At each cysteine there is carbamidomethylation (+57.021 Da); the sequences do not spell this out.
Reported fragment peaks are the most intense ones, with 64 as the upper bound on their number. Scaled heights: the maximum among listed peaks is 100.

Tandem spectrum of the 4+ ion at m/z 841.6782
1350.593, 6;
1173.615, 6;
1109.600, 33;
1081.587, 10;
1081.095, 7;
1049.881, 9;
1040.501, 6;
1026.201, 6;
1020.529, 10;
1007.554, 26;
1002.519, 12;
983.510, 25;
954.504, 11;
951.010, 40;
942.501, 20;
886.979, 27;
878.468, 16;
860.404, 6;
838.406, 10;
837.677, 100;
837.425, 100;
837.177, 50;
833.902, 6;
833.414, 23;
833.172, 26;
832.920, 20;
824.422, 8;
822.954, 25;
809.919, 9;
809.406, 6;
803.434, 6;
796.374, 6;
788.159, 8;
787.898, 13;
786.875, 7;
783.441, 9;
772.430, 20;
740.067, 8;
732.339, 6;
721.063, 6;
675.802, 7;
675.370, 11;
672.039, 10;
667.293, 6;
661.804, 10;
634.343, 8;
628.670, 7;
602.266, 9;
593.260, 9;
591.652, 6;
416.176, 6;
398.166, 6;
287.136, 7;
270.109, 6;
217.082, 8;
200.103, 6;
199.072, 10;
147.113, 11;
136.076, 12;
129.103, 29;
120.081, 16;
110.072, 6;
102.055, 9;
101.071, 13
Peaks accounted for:
147.113 y1
675.370 y7
803.434 y8
1002.519 y11
772.430 y16++
822.954 y17++
886.979 y18++
591.652 y18+++
951.010 y19++
634.343 y19+++
1007.554 y20++
672.039 y20+++
1081.095 y21++
721.063 y21+++
1109.600 y22++
740.067 y22+++
1173.615 y23++
954.504 y28+++
983.510 y29+++
1026.201 y30+++
1049.881 y31+++
217.082 b2
416.176 b4
602.266 b12++
1350.593 b13
675.802 b13++
732.339 b14++
796.374 b15++
860.404 b16++
129.103 y1-H2O
878.468 y18-NH3++
942.501 y19-NH3++
199.072 b2-H2O
270.109 b3-H2O
398.166 b4-H2O
593.260 b12-H2O++
667.293 b13-NH3++
102.055 a1
837.177 precursor-H2O++++
837.425 precursor-NH3++++
200.103 int AQ
287.136 int SAQ
101.071 Q immonium
120.081 F immonium
837.677 precursor-NH3++++ isotope
1081.587 y21++ isotope
Candidates, best first:
* ESAQSGKDNTQGFLQQTGEKVKGAAQGATEAVK | 0.99
Modified residues: none; Formula: C140H231N43O53; Intensity explained: 80%; Cleavages seen: 16 of 32; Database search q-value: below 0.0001; Measured neutral mass: 3362.684 Da; Order not fixed by the main ion series: E1-S2, G6-T10, G18-K22, G23-A25, G27-V32

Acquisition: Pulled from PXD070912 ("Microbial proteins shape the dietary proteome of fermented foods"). Recorded for this sample: material: tempeh; extract: SDS lysate, S-Trap tryptic peptides. Proteolytic enzyme: trypsin. Which instrument and fragmentation? Orbitrap Exploris 480 and HCD.